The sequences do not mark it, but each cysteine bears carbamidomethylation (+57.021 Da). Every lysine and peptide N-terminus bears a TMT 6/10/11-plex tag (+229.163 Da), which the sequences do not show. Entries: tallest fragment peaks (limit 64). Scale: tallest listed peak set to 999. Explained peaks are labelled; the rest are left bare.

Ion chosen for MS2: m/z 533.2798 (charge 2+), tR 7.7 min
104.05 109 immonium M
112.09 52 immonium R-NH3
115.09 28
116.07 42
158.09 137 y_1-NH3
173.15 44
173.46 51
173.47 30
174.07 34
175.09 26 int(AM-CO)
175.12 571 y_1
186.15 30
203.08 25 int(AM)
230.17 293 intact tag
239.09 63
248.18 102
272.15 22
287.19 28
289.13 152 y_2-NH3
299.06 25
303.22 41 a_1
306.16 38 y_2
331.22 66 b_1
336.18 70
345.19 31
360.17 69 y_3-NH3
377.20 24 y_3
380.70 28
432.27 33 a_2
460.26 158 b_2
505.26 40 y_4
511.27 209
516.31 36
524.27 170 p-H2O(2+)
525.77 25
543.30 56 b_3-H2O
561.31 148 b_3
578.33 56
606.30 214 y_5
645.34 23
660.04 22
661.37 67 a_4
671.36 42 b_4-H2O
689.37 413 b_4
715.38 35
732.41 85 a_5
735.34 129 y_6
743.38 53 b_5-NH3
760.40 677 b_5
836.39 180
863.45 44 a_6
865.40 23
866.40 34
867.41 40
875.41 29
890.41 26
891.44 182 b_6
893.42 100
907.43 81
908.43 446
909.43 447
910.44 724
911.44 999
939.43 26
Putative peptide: TETQAMR
How sure: 99%
Close rivals: none in contention
Mods: only the fixed ones | Elemental formula: C40[13C]4H77N12[15N]O15S | Monoisotopic mass: 1064.5487 Da | Share of listed intensity explained: 50% | Bond coverage: 6 of 6 | Protein's organism: Chaetomium thermophilum | Order not fixed by the main ion series: none

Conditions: The analysed material came from Thermochaetoides thermophila. Sample details: strain: CGMCC 3.17990; material: mycelium; medium: CCM medium; time: 3 days growth; temperature: 30, 50 and 55 °C mixed in one TMT set; fraction: 9. Proteolytic enzyme: trypsin. Tandem mass spectra were obtained on Q Exactive Plus by means of HCD fragmentation.